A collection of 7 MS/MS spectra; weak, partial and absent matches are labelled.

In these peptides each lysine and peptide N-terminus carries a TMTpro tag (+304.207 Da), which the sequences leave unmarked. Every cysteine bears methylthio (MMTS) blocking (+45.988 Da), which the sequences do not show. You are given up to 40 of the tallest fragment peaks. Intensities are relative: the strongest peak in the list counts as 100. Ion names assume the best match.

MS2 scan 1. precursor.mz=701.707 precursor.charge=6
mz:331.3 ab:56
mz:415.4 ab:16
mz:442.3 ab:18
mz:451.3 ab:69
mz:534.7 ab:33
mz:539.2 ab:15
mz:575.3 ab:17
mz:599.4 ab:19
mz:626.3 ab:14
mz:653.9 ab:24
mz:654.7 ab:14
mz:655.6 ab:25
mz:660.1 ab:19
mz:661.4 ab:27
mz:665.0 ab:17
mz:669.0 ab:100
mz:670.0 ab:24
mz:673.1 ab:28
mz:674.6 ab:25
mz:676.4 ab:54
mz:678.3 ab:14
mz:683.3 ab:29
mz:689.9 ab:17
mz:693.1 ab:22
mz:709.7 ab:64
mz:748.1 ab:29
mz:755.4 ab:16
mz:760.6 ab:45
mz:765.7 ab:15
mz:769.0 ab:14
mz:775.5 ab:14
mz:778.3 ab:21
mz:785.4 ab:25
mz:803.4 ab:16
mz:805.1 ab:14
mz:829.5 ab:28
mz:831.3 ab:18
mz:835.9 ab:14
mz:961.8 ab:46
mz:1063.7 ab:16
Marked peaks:
  669.0 y10++
  451.3 y1
  331.3 y3++
  829.5 y5
  661.4 y3
  415.4 y5++
  1063.7 b16++
  755.4 b10++
  765.7 b18+++
  769.0 y12++
  678.3 b3-NH3
Peptide candidates:
#1 FQDHQDHALLLSTTDVPASESATVTSATFPAPIK picked at isotope +1 (0.90)
Mods: only the fixed ones; Protein's organism: Homo sapiens; Stretches of unproven order: F1-L10, L11-V16, P17-A18, S19-A22, T23-V24, T25-F29, P30-A31, P32-I33

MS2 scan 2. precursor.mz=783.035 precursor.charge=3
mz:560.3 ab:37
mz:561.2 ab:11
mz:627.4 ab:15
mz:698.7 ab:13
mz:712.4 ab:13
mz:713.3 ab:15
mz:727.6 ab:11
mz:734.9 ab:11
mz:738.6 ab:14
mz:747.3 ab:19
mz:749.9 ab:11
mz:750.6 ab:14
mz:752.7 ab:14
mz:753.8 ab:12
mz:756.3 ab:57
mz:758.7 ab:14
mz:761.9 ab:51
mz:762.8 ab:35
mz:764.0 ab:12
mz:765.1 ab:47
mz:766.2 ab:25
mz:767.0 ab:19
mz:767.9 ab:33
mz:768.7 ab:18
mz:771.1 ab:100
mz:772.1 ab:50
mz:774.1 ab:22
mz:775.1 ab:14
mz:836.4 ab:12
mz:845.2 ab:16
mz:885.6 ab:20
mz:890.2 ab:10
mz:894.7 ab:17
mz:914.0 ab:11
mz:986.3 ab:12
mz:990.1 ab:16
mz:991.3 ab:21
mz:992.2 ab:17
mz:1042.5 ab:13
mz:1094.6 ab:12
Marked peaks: no ion series assigned
Peptide candidates: no reliable match

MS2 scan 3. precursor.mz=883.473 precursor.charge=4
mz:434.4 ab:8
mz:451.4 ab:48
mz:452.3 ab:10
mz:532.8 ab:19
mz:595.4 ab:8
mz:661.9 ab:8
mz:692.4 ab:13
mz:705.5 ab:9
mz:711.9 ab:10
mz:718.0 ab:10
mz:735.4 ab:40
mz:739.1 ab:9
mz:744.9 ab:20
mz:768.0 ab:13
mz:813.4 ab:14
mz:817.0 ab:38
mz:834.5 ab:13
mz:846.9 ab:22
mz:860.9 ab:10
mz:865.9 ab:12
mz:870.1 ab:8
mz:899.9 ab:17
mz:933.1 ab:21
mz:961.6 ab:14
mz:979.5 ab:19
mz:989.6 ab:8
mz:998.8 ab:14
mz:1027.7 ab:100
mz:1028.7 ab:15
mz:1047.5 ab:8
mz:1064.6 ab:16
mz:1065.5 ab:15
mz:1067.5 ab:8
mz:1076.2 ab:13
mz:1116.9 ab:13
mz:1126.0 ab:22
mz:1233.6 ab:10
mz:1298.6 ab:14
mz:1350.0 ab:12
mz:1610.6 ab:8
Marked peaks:
  1027.7 y17++ or y24-H2O+++
  451.4 y1
  735.4 y4
  846.9 b10++
  961.6 b12++
  1076.2 b15++
  834.5 y5
  452.3 y1 isotope
  739.1 b8++ or y12-H2O++
  1047.5 b14++
  434.4 y1-NH3
  1067.5 b15-H2O++ or b15-NH3++
Peptide candidates:
#1 QKPMNVGLSETQN(deam)GGMSQEAVGNIK (0.85)
Mods: deamidation on N13; Protein's organism: Homo sapiens; Stretches of unproven order: Q1-E10, T11-Q12, N13-G14, M16-A20, G22-I24

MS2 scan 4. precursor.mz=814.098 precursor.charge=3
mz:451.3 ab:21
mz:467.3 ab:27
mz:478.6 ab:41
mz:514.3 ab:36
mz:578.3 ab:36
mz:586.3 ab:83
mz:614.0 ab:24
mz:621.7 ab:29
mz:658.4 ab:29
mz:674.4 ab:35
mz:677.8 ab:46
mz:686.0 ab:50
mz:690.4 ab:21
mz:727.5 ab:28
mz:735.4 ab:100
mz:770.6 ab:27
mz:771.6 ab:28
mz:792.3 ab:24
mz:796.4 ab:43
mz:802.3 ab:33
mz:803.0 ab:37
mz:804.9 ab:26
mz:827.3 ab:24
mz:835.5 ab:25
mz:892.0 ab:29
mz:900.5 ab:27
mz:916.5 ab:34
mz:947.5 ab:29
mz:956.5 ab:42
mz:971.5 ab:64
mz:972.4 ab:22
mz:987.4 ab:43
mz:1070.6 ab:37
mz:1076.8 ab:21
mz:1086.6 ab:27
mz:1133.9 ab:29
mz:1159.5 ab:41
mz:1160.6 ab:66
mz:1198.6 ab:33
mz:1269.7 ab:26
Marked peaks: no ion series assigned
Peptide candidates: none found

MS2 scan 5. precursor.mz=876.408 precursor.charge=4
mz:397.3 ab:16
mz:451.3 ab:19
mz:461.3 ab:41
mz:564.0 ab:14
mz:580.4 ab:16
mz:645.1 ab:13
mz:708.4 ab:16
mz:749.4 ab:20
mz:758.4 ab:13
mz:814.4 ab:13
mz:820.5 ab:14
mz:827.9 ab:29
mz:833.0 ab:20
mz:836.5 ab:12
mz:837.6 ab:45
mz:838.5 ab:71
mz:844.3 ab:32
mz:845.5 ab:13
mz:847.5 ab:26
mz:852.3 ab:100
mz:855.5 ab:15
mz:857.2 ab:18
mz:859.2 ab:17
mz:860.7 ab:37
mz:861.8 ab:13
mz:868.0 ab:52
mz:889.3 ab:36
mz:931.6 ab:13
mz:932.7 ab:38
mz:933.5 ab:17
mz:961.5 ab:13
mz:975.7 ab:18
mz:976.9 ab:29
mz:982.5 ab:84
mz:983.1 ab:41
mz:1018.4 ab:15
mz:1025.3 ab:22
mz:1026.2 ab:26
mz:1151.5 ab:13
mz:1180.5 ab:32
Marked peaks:
  852.3 prec-H3PO4++++
  982.5 y24+++
  837.6 y4
  461.3 b2-H3PO4
  932.7 y15++ or b23+++
  889.3 y14++
  1180.5 y19++
  1025.3 y17++
  451.3 y1
  708.4 y3
  580.4 y2
  397.3 b4++
  1018.4 b25+++
  564.0 y13+++ or b7-H2O++
  820.5 b11++ or y4-NH3
  645.1 y8++
  1151.5 y7
  836.5 y13-H2O++
Peptide candidates:
#1 SS(ph)PHSTYYM(ox)GQSSSGGSIHSNLEQEK (0.65)
#2 S(ph)SPHSTYYM(ox)GQSSSGGSIHSNLEQEK (0.15)

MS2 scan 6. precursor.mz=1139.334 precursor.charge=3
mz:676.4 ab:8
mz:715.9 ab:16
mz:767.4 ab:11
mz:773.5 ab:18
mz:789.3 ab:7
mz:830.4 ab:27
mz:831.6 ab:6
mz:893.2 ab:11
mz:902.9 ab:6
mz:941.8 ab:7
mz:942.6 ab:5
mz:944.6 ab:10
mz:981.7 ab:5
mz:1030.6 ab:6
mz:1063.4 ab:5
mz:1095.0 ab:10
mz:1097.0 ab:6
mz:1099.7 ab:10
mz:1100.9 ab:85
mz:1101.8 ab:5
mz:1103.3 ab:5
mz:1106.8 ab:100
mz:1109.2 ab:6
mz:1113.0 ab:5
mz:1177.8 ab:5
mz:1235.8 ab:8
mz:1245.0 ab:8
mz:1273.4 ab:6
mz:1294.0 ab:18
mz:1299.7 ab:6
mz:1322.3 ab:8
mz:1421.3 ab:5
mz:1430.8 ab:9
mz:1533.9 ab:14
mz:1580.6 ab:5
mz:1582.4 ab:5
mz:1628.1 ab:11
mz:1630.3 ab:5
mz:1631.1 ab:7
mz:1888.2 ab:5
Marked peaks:
  1106.8 prec-H3PO4+++
  830.4 y5
  773.5 y4
  1294.0 b16++
  715.9 y8++
  1533.9 b9
  767.4 b9++
  893.2 y12-H3PO4++ or y11++
  944.6 b13-H3PO4++
  1430.8 y8
  676.4 y3 or b4
  1245.0 b16-H3PO4++
  789.3 b5
  1631.1 b10
  1273.4 b17-H3PO4++
  1030.6 b7
  831.6 y5 isotope
  1109.2 y13-H3PO4++
  1888.2 b13-H3PO4
Peptide candidates:
#1 SLGNILQAKPTSS(ph)PAKGPPQK (0.85)
#2 SLGNILQAKPTS(ph)SPAKGPPQK (0.05)
#3 SLGNILQAKPT(ph)SSPAKGPPQK (0.05)
Mods: phosphorylation on S13; Protein's organism: Homo sapiens; Stretches of unproven order: S1-I5, L6-Q7, A8-K9, T11-S13, P14-K16, P18-K21

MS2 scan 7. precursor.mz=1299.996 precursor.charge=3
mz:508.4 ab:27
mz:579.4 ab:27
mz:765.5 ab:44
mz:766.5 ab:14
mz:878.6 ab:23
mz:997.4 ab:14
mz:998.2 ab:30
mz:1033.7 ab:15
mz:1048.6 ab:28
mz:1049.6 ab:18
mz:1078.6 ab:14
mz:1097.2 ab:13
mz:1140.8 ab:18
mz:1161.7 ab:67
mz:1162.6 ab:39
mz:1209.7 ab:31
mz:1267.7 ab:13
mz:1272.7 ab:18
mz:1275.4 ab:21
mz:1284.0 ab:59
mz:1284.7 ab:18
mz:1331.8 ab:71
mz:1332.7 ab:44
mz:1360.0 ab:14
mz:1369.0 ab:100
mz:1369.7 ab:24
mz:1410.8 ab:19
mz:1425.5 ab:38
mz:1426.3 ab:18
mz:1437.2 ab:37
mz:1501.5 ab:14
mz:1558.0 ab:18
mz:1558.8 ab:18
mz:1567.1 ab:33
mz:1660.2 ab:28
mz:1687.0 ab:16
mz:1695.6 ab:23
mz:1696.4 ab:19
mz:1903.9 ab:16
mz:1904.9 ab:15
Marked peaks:
  1369.0 y26++
  1331.8 b10
  1161.7 b8
  1284.0 y24++
  765.5 y4
  1332.7 b10 isotope
  1162.6 b8 isotope
  1425.5 y27++
  1567.1 b30++
  1048.6 b7
  1660.2 b31++
  579.4 y3
  508.4 y2
  1695.6 b32++
  878.6 y5
  1049.6 b7 isotope
  1140.8 y21++
  1558.0 b30-H2O++
  1903.9 b17
  1904.9 b17 isotope
  997.4 y17++
  766.5 y4 isotope
  1360.0 b26++ or y26-H2O++
  1078.6 y7
  1097.2 y20++
Peptide candidates:
#1 LENNSSVLGLN(deam)GNSGAAGGGGGWNDNTSLLWAGK picked at isotope +1 (0.45)
#2 LENNSSVLGLNGN(deam)SGAAGGGGGWNDNTSLLWAGK picked at isotope +1 (0.10)
#3 LENNSSVLGLNGNSGAAGGGGGWN(deam)DNTSLLWAGK picked at isotope +1 (0.10)
#4 LENNSSVLGLNGNSGAAGGGGGWNDN(deam)TSLLWAGK picked at isotope +1 (0.10)

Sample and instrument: Taxon: Homo sapiens. The study used BioID proximity labelling to identify proteins near the receptor tyrosine kinase ALK in neuroblastoma cells. Cells expressing inducible ALK-BirA* fusions were stimulated with ALKAL ligands with or without the ALK inhibitor lorlatinib. Biotinylated proteins were pulled down and quantified by TMT multiplexing. Conditions of this sample: strain: neuroblastoma cell line expressing inducible ALK-BirA*; material: cells; extract: streptavidin pull-down of biotinylated proteins. The proteins were cleaved with trypsin. Fragmentation: CID; instrument: Orbitrap Fusion Lumos. MS2 resolution: low (0.5 m/z tolerance).